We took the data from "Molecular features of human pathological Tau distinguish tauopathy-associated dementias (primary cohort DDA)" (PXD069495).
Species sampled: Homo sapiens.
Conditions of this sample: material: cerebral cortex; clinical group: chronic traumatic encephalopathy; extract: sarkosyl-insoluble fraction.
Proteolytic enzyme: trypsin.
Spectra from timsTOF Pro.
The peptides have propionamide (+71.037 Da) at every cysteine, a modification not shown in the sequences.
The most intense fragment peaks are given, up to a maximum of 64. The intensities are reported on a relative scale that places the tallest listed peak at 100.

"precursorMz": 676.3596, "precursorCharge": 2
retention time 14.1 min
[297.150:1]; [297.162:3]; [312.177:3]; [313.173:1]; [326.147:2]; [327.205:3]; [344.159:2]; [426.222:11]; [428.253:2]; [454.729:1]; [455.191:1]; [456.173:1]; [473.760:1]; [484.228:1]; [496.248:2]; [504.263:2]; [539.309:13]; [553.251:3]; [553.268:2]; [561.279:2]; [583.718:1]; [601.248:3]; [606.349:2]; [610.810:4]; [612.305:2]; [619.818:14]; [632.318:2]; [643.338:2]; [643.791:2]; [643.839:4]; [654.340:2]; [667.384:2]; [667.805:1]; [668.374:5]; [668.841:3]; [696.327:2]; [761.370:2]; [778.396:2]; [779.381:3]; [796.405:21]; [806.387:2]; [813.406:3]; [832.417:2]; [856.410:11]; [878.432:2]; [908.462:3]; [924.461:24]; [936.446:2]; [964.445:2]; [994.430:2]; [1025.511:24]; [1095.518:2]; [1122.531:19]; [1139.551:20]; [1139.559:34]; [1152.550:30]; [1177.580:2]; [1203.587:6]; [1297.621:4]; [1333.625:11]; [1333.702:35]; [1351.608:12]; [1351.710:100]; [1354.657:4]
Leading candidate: IVNTQEQLNHR
Assignment confidence: confident
Elemental formula: C56H94N20O19
Monoisotopic mass: 1350.7004 Da
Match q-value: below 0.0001
From protein: Spectrin beta chain, non-erythrocytic 2 (SPTBN2, O15020)
Position in protein: 929-939
Interpreted peaks: 312.177: y(2) | 426.222: y(3) | 539.309: y(4) | 796.405: y(6) | 924.461: y(7) | 1025.511: y(8) | 1139.559: y(9) | 619.818: y(10)(2+) | 327.205: b(3) | 428.253: b(4) | 813.406: b(7) | 1177.580: b(10) | 778.396: y(6)-H2O | 779.381: y(6)-NH3 | 504.263: y(8)-H2O(2+) | 1122.531: y(9)-NH3 | 561.279: y(9)-H2O(2+) | 610.810: y(10)-H2O(2+) | 1351.710: precursor | 326.147: int. NTQ-H2O | 344.159: int. NTQ